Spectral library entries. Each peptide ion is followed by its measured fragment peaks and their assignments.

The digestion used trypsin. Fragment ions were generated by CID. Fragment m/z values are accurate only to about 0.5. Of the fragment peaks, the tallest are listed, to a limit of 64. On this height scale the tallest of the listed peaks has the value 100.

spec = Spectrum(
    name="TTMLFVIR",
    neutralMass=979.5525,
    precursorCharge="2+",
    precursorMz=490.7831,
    mz=np.array([175.1,203.0,288.2,316.1,346.7,387.2,389.6,399.0,404.3,408.9,412.4,423.2,429.2,432.9,438.4,439.3,440.3,447.2,449.8,454.3,455.1,456.0,457.9,459.7,463.2,464.3,465.2,468.6,469.7,470.6,472.2,473.0,474.0,475.2,479.0,480.2,481.1,481.9,483.1,484.2,531.4,534.3,535.3,556.2,582.5,593.4,594.3,595.4,602.2,630.2,632.4,636.3,644.4,647.4,648.5,649.5,654.5,661.5,662.3,675.4,693.4,767.4,778.4,779.4]),
    rel_int=np.array([5,11,5,9,3,8,9,3,4,3,3,3,4,3,13,5,5,12,5,4,4,5,4,16,9,8,7,3,6,9,15,23,10,6,15,5,20,100,6,9,3,25,7,4,3,3,8,8,3,3,3,6,5,19,7,4,3,5,3,4,4,11,46,16]),
    ion=["","b2","y2","b3-H2O","","y3","","","","","","","b4-H2O","","","","","b4","","","","","","","","","","","","","","","","","","","","precursor-H2O(2+)","","","","y4","y4+i","","","","b5","","","","","","","y5","y5+i","","","","","b6-H2O","b6","","y6","y6+i"]
)
Probability correct: 0.99